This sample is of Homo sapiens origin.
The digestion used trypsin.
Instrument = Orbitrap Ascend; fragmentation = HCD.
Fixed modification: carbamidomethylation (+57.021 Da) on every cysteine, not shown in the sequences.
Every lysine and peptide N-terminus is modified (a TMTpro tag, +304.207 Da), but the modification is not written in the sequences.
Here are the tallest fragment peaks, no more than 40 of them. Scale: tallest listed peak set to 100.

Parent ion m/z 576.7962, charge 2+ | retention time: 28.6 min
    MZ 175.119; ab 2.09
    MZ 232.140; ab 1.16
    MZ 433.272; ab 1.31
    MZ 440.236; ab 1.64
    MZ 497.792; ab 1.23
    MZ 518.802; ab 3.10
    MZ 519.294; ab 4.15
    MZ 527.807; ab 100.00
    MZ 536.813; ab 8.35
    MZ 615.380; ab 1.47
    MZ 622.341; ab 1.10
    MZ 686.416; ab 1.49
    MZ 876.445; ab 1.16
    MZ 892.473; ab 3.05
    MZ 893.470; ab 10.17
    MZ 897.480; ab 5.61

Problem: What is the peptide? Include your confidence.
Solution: QIS(+79.97)AHGR
Probability: 0.99

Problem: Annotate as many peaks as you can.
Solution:
ion	m/z
y1+	175.119
y2+	232.140
y4+	440.236
b1+	433.272
y6-H3PO4+	622.341
b3-H3PO4+	615.380
b4-H3PO4+	686.416
parent-H3PO4++	527.807